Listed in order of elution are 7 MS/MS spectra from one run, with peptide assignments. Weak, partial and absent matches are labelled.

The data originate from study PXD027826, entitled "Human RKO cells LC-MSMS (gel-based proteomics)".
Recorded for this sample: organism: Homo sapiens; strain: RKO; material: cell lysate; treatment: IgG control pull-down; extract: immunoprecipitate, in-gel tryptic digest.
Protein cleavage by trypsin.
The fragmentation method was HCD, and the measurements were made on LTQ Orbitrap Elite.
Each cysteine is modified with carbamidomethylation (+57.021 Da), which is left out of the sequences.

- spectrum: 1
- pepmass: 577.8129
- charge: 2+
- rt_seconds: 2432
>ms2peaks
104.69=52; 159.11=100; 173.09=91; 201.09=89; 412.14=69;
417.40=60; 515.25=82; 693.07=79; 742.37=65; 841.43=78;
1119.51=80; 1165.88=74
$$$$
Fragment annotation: 515.25: y4; 742.37: y6 +NL; 841.43: y7 +V; 201.09: b2 +EA; 173.09: a2
Peptide: EAIVNLPENR (good)
Mass error: +1.8 ppm; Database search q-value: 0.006; Neutral mass: 1153.611 Da; Stretches of unproven order: E1-A2, N5-L6, P7-R10

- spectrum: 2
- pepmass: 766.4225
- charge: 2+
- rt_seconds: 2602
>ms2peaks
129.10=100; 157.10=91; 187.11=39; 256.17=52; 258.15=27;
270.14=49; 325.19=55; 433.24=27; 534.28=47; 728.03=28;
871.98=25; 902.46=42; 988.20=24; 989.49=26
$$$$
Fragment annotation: 433.24: y4; 534.28: y5 +T; 902.46: y9; 989.49: y10 +S; 157.10: b2 +GV; 256.17: b3 +V; 258.15: y2-NH3; 325.19: b4-H2O; 129.10: a2; 187.11: int(VS); 270.14: int(PTA)
Peptide: GVVSLSSPTAVTASQK (good)
Mass error: +3.3 ppm; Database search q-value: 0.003; Neutral mass: 1530.830 Da; Stretches of unproven order: G1-V2, S4-S6, P8-V11, A13-K16

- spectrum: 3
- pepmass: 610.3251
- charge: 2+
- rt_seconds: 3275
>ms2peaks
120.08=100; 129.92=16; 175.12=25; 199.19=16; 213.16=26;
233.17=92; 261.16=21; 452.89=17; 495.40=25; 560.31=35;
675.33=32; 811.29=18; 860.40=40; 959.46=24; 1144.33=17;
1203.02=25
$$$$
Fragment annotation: 175.12: y1 +R; 560.31: y6; 675.33: y7 +D; 860.40: y9 +NA; 959.46: y10 +V; 261.16: b2 +FL; 233.17: a2; 213.16: int(LV); 120.08: immonium F
Peptide: FLVNADGSLGAR (good)
Mass error: -0.0 ppm; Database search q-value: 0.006; Neutral mass: 1218.636 Da; Stretches of unproven order: F1-L2, N4-A5, G7-A11

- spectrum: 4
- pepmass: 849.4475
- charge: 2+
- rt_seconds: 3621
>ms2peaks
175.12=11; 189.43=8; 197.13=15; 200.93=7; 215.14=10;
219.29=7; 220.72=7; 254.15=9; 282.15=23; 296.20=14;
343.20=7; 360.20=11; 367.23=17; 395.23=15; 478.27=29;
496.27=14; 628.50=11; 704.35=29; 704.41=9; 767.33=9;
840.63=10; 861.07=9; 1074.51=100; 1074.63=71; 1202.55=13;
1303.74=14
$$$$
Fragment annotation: no assignments
Peptide: unidentified
Neutral mass: 1696.880 Da

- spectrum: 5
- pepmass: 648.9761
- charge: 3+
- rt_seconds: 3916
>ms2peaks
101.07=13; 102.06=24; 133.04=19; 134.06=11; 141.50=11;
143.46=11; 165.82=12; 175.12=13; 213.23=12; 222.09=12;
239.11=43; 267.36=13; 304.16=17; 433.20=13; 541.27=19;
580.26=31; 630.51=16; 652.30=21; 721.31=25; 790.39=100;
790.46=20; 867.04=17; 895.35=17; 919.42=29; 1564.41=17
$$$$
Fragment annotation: 175.12: y1 +R; 304.16: y2 +E; 433.20: y3 +E; 580.26: y4 +F; 790.39: y6 +PL; 919.42: y7 +E; 239.11: b2 +TH; 652.30: b6; 895.35: b8-H2O; 101.07: immonium Q; 102.06: immonium E; 133.04: immonium C(cam)
Peptide: THIGDQCTIEPLFEER (firm)
Mass error: +0.9 ppm; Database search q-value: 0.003; Neutral mass: 1943.906 Da; Stretches of unproven order: T1-H2, I3-Q6, C7-I9, P11-L12

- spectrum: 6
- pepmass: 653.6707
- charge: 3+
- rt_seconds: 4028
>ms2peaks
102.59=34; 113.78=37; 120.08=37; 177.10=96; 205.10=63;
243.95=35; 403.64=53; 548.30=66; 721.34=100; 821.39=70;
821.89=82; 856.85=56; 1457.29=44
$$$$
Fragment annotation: 548.30: y9^2; 721.34: y12^2 +GCE; 821.39: y14^2 +SI; 205.10: b2 +GF; 177.10: a2; 120.08: immonium F; 821.89: y14^2 isotope
Peptide: GFISIGCEPCTRPVLPR (good)
Mass error: +1.9 ppm; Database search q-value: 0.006; Neutral mass: 1957.990 Da; Stretches of unproven order: G1-F2, S4-I5, G6-E8, P9-R17

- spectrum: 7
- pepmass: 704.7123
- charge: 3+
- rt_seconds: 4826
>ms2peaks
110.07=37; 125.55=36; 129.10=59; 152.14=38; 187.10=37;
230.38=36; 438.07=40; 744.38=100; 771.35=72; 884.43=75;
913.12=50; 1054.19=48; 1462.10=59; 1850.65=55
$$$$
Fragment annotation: 744.38: y6; 771.35: b7; 884.43: b8 +L
Peptide: KPELDGMLVAQSVAQQLER (tentative)
Neutral mass: 2111.115 Da